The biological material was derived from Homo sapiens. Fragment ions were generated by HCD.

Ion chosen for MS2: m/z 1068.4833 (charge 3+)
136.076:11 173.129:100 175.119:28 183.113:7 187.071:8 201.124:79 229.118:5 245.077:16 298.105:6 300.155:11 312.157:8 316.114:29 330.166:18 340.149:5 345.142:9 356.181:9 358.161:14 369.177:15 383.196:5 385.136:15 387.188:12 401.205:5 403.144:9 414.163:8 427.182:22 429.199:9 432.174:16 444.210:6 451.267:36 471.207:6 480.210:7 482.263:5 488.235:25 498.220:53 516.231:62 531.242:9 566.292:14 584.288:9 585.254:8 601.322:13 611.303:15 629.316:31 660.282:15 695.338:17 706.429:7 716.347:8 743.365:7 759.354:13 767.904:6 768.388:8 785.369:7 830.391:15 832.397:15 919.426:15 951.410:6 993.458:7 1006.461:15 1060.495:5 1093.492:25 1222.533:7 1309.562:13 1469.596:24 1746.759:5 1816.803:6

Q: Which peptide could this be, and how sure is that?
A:
1. SLEDALSSQEVEVAYIC(cam)SESSSHEDYIR (confidence 99%)

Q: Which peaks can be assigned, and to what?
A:
136.076,imm. Y
173.129,a2
175.119,y1
183.113,b2-H2O
187.071,int DA
201.124,b2
229.118,int EV
245.077,int ED
298.105,int EDA-H2O
300.155,int DAL
312.157,b3-H2O
316.114,int EDA
330.166,b3
340.149,int LED-H2O
345.142,int SQE
358.161,int LED
387.188,int DALS
427.182,b4-H2O
429.199,int LEDA
432.174,int SSQE
444.210,int SQEV
451.267,y3
488.235,a5
498.220,b5-H2O
516.231,b5
566.292,y4
601.322,a6
611.303,b6-H2O
629.316,b6
695.338,y5
716.347,b7
785.369,b8-H2O
832.397,y6
919.426,y7
1006.461,y8
1093.492,y9
1222.533,y10
1309.562,y11
1469.596,y12

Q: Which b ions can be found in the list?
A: b2, b3, b5, b6 and b7.

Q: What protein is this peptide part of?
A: Biliverdin reductase A (BLVRA, P53004), residues 58 to 85.

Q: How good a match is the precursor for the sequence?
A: m/z (calc) = 1068.4822; error = +1.0 ppm.

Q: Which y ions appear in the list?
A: y1, y3, y4, y5, y6, y7, y8, y9, y10, y11 and y12.